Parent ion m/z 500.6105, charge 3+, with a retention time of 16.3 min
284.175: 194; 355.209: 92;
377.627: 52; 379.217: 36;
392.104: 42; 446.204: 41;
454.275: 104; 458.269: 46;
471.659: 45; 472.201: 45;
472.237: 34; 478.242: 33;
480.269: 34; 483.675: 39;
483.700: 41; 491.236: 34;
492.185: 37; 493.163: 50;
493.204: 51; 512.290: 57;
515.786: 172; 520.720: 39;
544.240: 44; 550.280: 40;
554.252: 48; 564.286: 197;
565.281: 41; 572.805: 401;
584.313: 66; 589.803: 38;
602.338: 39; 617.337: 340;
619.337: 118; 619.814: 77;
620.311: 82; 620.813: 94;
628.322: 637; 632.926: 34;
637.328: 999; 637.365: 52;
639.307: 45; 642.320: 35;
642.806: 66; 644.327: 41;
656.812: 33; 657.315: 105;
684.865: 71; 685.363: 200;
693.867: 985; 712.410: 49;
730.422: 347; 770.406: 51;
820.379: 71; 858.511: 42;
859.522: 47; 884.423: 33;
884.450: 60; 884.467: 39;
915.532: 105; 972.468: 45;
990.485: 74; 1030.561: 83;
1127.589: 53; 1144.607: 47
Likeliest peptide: IIENDGKLYVAHK [0.99]
PTMs: none
Formula: C68H110N18O20
Calculated monoisotopic mass: 1498.8144 Da
Explained intensity: 71%
Bond coverage: 11 of 12
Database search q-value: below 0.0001
Measured neutral mass: 1498.810 Da
Residues the ladder does not order: H12-K13
Annotated peaks:
m/z 284.175: y2
m/z 355.209: y3
m/z 454.275: y4
m/z 458.269: y8^2
m/z 472.201: int(IEND)
m/z 515.786: y9^2
m/z 564.286: y10-NH3^2
m/z 572.805: y10^2
m/z 617.337: y5
m/z 628.322: y11-H2O^2
m/z 637.328: y11^2
m/z 642.320: b6
m/z 684.865: y12-H2O^2
m/z 685.363: y12-NH3^2
m/z 693.867: y12^2
m/z 730.422: y6
m/z 770.406: b7
m/z 858.511: y7
m/z 915.532: y8
m/z 1030.561: y9
m/z 1127.589: b10-H2O
m/z 1144.607: y10

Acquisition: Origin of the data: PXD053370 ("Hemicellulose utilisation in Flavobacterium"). organism=Flavobacterium sp. F52. The sample: strain: DSM2064 (UW101); material: whole cells; medium: minimal A medium with glucose. Proteins were cut into peptides with trypsin. Mass spectrometer used: Orbitrap Fusion.